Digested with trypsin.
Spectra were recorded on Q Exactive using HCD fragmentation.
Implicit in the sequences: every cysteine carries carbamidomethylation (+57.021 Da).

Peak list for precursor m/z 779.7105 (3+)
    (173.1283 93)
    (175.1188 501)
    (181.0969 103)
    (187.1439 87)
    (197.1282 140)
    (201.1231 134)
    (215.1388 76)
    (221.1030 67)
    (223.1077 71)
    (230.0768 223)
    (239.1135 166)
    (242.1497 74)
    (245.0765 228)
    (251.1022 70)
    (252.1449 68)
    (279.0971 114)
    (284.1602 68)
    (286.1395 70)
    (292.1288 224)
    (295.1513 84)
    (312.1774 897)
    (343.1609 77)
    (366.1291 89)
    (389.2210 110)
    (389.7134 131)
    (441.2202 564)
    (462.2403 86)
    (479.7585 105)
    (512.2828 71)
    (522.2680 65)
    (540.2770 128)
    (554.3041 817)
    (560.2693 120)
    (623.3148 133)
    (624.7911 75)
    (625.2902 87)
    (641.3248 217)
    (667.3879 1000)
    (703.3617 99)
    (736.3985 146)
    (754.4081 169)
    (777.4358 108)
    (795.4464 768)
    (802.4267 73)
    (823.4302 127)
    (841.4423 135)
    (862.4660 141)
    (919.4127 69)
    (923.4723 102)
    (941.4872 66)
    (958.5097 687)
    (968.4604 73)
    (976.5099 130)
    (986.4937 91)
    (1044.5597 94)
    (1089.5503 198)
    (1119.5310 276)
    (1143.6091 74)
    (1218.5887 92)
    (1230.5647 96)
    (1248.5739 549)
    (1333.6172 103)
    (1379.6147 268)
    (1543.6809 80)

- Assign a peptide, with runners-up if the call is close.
  LSTTHTLSYDEMYQLIEHR
Confidence in the match: 99%

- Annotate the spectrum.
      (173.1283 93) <a2>
    (175.1188 501) <y1>
    (181.0969 103) <unassigned>
    (187.1439 87) <TL-CO internal>
    (197.1282 140) <TL-H2O internal>
    (201.1231 134) <b2>
    (215.1388 76) <TL internal>
    (221.1030 67) <TH-H2O internal>
    (223.1077 71) <SY-CO internal>
    (230.0768 223) <unassigned>
    (239.1135 166) <TH internal>
    (242.1497 74) <QL internal>
    (245.0765 228) <DE internal>
    (251.1022 70) <SY internal>
    (252.1449 68) <unassigned>
    (279.0971 114) <YD internal>
    (284.1602 68) <b3-H2O>
    (286.1395 70) <unassigned>
    (292.1288 224) <YQ internal>
    (295.1513 84) <y2-NH3>
    (312.1774 897) <y2>
    (343.1609 77) <unassigned>
    (366.1291 89) <SYD internal>
    (389.2210 110) <y6-H2O 2+>
    (389.7134 131) <y6-NH3 2+>
    (441.2202 564) <y3>
    (462.2403 86) <unassigned>
    (479.7585 105) <y7 2+>
    (512.2828 71) <a5>
    (522.2680 65) <b5-H2O>
    (540.2770 128) <b5>
    (554.3041 817) <y4>
    (560.2693 120) <b10 2+>
    (623.3148 133) <b6-H2O>
    (624.7911 75) <b11 2+>
    (625.2902 87) <b11 2+ isotope>
    (641.3248 217) <b6>
    (667.3879 1000) <y5>
    (703.3617 99) <unassigned>
    (736.3985 146) <b7-H2O>
    (754.4081 169) <b7>
    (777.4358 108) <y6-H2O>
    (795.4464 768) <y6>
    (802.4267 73) <unassigned>
    (823.4302 127) <b8-H2O>
    (841.4423 135) <b8>
    (862.4660 141) <unassigned>
    (919.4127 69) <unassigned>
    (923.4723 102) <unassigned>
    (941.4872 66) <y7-NH3>
    (958.5097 687) <y7>
    (968.4604 73) <unassigned>
    (976.5099 130) <unassigned>
    (986.4937 91) <b9-H2O>
    (1044.5597 94) <unassigned>
    (1089.5503 198) <y8>
    (1119.5310 276) <b10>
    (1143.6091 74) <unassigned>
    (1218.5887 92) <y9>
    (1230.5647 96) <b11-H2O>
    (1248.5739 549) <b11>
    (1333.6172 103) <y10>
    (1379.6147 268) <b12>
    (1543.6809 80) <unassigned>

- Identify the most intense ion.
  The peak at m/z 667.3879 belongs to y5, i.e. the last 5 residues (LIEHR), charge 1+.

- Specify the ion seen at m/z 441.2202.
  The ion y3 accounts for m/z 441.2202: the last 3 residues (EHR), charge 1+.

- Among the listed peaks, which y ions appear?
  y1, y2, y3, y4, y5, y6, y7, y8, y9 and y10.